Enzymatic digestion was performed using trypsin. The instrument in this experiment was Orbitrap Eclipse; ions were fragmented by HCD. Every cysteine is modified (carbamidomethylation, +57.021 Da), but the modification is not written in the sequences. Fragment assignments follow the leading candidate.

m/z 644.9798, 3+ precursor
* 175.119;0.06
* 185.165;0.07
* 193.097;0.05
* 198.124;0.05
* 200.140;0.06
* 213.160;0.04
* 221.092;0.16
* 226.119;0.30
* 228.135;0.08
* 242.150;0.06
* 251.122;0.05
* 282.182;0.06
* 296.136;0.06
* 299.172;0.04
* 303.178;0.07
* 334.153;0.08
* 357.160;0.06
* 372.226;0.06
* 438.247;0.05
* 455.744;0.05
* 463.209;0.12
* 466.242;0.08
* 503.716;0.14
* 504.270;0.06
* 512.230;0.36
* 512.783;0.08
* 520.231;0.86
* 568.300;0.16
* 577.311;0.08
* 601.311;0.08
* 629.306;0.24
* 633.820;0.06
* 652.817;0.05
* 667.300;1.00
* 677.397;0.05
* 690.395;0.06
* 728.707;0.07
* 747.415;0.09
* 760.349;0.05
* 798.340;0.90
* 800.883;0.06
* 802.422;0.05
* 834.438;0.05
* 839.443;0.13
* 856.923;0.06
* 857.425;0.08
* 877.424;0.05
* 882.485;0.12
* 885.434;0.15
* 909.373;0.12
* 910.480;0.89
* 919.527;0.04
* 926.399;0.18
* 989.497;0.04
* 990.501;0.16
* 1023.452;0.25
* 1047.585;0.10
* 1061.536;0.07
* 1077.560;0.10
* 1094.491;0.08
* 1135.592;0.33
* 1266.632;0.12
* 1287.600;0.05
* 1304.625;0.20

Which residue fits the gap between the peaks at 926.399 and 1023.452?
It works out to 97.053, which fits proline (P) (residue mass 97.053).

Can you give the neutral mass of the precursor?
1931.918 Da, i.e. (m/z − 1.00728) × 3.

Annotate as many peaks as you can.
| m/z | ion |
|---|---|
| 175.119 | y1 |
| 303.178 | y3 |
| 463.209 | y4 |
| 520.231 | y5 |
| 667.300 | y6 |
| 334.153 | y6^2 |
| 798.340 | y7 |
| 926.399 | y8 |
| 1023.452 | y9 |
| 512.230 | y9^2 |
| 1094.491 | y10 |
| 1304.625 | y12 |
| 652.817 | y12^2 |
| 856.923 | y16^2 |
| 885.434 | y17^2 |
| 221.092 | b2 |
| 629.306 | b6 |
| 839.443 | b8 |
| 910.480 | b9 |
| 455.744 | b9^2 |
| 504.270 | b10^2 |
| 1135.592 | b11 |
| 568.300 | b11^2 |
| 1266.632 | b12 |
| 633.820 | b12^2 |
| 909.373 | y8-NH3 |
| 503.716 | y9-NH3^2 |
| 1287.600 | y12-NH3 |
| 193.097 | a2 |
| 601.311 | a6 |
| 882.485 | a9 |
| 198.124 | int PQ-CO |
| 226.119 | int PQ |
| 282.182 | int PLA |
| 296.136 | int SAH |
| 357.160 | int PQM |
| 857.425 | y16^2+i |

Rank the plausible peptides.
{"YGLSAHPLAPQMFGCAGR": "99%"}

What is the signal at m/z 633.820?
m/z 633.820 represents b12^2, namely the first 12 residues (YGLSAHPLAPQM), charge 2+.

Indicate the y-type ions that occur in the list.
y1, y3, y4, y5, y6, y7, y8, y9, y10, y12, y16 and y17.

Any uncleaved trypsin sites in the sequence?
Count: 0.